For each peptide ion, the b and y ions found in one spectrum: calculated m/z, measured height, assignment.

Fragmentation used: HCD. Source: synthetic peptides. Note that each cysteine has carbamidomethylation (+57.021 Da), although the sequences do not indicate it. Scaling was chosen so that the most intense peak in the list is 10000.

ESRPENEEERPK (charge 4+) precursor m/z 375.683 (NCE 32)
(147.113 1765) <y1>
(200.637 1177) <y3++>
(244.166 5884) <y2>
(265.158 1765) <y4++>
(329.680 588) <y5++>
(400.267 6470) <y3>
(470.236 1177) <b4>
(529.309 10000) <y4>
(658.352 5884) <y5>
(787.394 2354) <y6>

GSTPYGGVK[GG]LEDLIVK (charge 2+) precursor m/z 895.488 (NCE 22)
(147.113 300) <y1>
(246.181 600) <y2>
(359.265 200) <y3>
(472.349 500) <y4>
(506.225 300) <b5>
(587.376 300) <y5>
(642.880 200) <y11++>
(716.419 300) <y6>
(719.336 400) <b8>
(772.938 10000) <y13++>
(822.436 300) <b15++>
(823.462 1600) <y14++>
(829.503 500) <y7>
(866.978 300) <y15++>
(961.474 400) <b9>
(1071.641 900) <y8>
(1074.558 200) <b10>
(1170.709 300) <y9>
(1203.600 200) <b11>
(1227.731 600) <y10>
(1284.752 1000) <y11>
(1318.627 300) <b12>
(1431.711 200) <b13>
(1447.816 200) <y12>
(1544.796 500) <b14>
(1643.864 200) <b15>

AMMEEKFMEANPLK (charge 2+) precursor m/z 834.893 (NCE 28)
(147.113 2500) <y1>
(203.085 5000) <b2>
(334.125 1666) <b3>
(357.250 10000) <y3>
(463.168 2500) <b4>
(471.293 2500) <y4>
(542.330 3333) <y5>
(592.211 2500) <b5>
(603.813 1666) <y10++>
(656.772 1666) <b11++>
(668.334 1666) <y11++>
(671.372 2500) <y6>
(720.305 833) <b6>
(733.855 8335) <y12++>
(799.375 2500) <y13++>
(802.413 5000) <y7>
(867.374 3333) <b7>
(949.481 10000) <y8>
(998.414 1666) <b8>
(1077.576 5000) <y9>
(1127.457 1666) <b9>
(1198.494 1666) <b10>
(1206.619 4167) <y10>
(1312.537 5000) <b11>
(1335.661 2500) <y11>
(1466.702 2500) <y12>

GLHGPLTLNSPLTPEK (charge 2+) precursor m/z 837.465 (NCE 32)
(147.113 1300) <y1>
(276.155 900) <y2>
(308.172 6099) <b3>
(365.193 3701) <b4>
(373.208 10000) <y3>
(462.246 100) <b5>
(474.256 1700) <y4>
(495.772 300) <b10++>
(544.298 200) <b11++>
(575.330 800) <b6>
(651.364 100) <b13++>
(655.372 400) <y12++>
(676.378 600) <b7>
(683.882 500) <y13++>
(684.393 2400) <y6>
(752.412 4900) <y14++>
(771.425 1400) <y7>
(789.462 600) <b8>
(808.954 200) <y15++>
(885.468 1400) <y8>
(903.505 800) <b9>
(990.537 1801) <b10>
(998.552 1100) <y9>
(1087.589 400) <b11>
(1099.599 1400) <y10>
(1200.674 800) <b12>
(1212.683 400) <y11>
(1301.721 1899) <b13>
(1309.736 3899) <y12>
(1366.758 5801) <y13>
(1527.817 200) <b15>

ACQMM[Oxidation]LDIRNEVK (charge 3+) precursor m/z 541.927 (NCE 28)
(147.113 1200) <y1>
(232.075 3301) <b2>
(246.181 1600) <y2>
(360.134 500) <b3>
(379.730 2800) <y6++>
(437.243 200) <y7++>
(493.785 500) <y8++>
(567.303 1400) <y9++>
(632.823 4500) <y10++>
(645.368 200) <y5>
(689.799 300) <b11++>
(696.852 10000) <y11++>
(758.452 500) <y6>
(776.868 1200) <y12++>
(873.479 200) <y7>
(986.563 300) <y8>
(1133.598 200) <y9>

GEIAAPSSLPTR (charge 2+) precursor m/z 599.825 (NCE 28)
(187.071 1700) <b2>
(300.155 3201) <b3>
(371.193 2400) <b4>
(373.219 800) <y3>
(379.214 2200) <y7++>
(414.732 700) <y8++>
(442.230 1600) <b5>
(486.303 200) <y4>
(506.793 100) <y10++>
(573.336 200) <y5>
(660.367 300) <y6>
(757.420 10000) <y7>
(828.457 2200) <y8>
(899.495 1899) <y9>
(1012.579 200) <y10>

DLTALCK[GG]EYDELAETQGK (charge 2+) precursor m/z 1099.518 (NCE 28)
(147.113 500) <y1>
(204.134 3301) <y2>
(229.118 1500) <b2>
(330.166 2700) <b3>
(332.193 2900) <y3>
(401.203 6099) <b4>
(433.241 8999) <y4>
(514.287 3799) <b5>
(562.283 6602) <y5>
(633.320 7300) <y6>
(674.318 1600) <b6>
(746.404 3301) <y7>
(762.862 1100) <y12++>
(842.878 7100) <y13++>
(875.447 3999) <y8>
(899.420 7598) <y14++>
(916.456 3301) <b7>
(934.938 5898) <y15++>
(985.462 7002) <y16++>
(990.474 6099) <y9>
(1042.004 1000) <y17++>
(1045.498 3101) <b8>
(1153.537 8901) <y10>
(1208.562 1600) <b9>
(1282.580 10000) <y11>
(1323.589 2300) <b10>
(1524.718 6401) <y12>
(1565.715 1700) <b12>
(1636.752 1100) <b13>
(1684.748 7798) <y13>
(1765.795 900) <b14>
(1797.832 1600) <y14>

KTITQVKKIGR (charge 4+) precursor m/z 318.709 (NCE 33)
(175.119 2126) <y1>
(230.150 1000) <b2>
(232.140 5876) <y2>
(237.163 125) <y4++>
(301.211 1126) <y5++>
(343.234 625) <b3>
(345.224 6624) <y3>
(350.745 625) <y6++>
(414.774 250) <y7++>
(444.282 250) <b4>
(465.298 2500) <y8++>
(473.319 10000) <y4>
(521.840 250) <y9++>
(601.414 5250) <y5>
(700.483 2875) <y6>
(828.541 375) <y7>

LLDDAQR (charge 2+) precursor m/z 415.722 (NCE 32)
(175.119 1100) <y1>
(227.175 600) <b2>
(303.178 200) <y2>
(374.215 3899) <y3>
(489.242 2800) <y4>
(604.269 10000) <y5>
(717.353 3999) <y6>

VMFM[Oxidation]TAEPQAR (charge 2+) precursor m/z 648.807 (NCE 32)
(175.119 1200) <y1>
(231.116 4399) <b2>
(246.156 400) <y2>
(378.185 1600) <b3>
(460.219 400) <y8++>
(471.267 9702) <y4>
(533.753 600) <y9++>
(600.310 3201) <y5>
(671.347 5098) <y6>
(772.395 10000) <y7>
(919.430 2800) <y8>
(1066.499 2300) <y9>
(1197.539 100) <y10>

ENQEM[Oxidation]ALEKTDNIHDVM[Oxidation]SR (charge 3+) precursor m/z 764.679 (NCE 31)
(175.119 1818) <y1>
(244.093 2273) <b2>
(262.151 1364) <y2>
(372.151 1818) <b3>
(380.674 7729) <y6++>
(409.186 909) <y3>
(437.216 1818) <y7++>
(494.237 2500) <y8++>
(501.194 1364) <b4>
(508.255 4092) <y4>
(551.751 909) <y9++>
(602.275 2954) <y10++>
(623.282 8184) <y5>
(666.322 5908) <y11++>
(730.844 5908) <y12++>
(760.341 10000) <y6>
(787.386 6138) <y13++>
(822.904 6362) <y14++>
(896.422 4773) <y15++>
(960.943 3408) <y16++>
(987.468 1818) <y8>
(1024.972 909) <y17++>
(1102.495 1136) <y9>
(1203.542 1818) <y10>